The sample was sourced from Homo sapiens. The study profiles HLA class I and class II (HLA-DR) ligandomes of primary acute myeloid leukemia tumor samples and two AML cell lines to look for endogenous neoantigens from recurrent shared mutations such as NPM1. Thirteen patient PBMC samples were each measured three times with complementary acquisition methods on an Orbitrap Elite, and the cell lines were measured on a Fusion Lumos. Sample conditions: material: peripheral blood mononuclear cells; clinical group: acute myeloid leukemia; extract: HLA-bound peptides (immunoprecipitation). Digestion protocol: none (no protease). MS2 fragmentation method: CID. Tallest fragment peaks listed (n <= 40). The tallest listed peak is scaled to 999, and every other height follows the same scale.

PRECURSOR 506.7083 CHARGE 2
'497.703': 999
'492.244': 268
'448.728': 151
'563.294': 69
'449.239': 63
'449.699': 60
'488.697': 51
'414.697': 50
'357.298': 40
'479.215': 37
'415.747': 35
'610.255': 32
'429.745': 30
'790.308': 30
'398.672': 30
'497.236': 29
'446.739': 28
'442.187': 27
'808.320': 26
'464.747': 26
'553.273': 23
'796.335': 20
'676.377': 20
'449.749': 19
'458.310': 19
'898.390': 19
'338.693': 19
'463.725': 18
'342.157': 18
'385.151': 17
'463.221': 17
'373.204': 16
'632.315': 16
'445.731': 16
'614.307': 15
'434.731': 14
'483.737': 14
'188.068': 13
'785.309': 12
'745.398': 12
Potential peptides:
#1 ESWMHHW, probable
Modified residues: none | Molecular formula: C47H57N13O11S | Calculated mass: 1011.4021 Da | Error: -0.1 ppm | Intensity explained: 51% | Cleavages seen: 6 of 6
Ion assignments:
| m/z | ion |
|---|---|
| 497.70 | p-18^2 |
| 479.22 | y3 |
| 610.26 | y4 |
| 790.31 | b6-18 |
| 398.67 | y5^2 |
| 442.19 | y6^2 |
| 808.32 | b6 |
| 796.34 | y5 |
| 342.16 | y2 |
| 385.15 | b3-18 |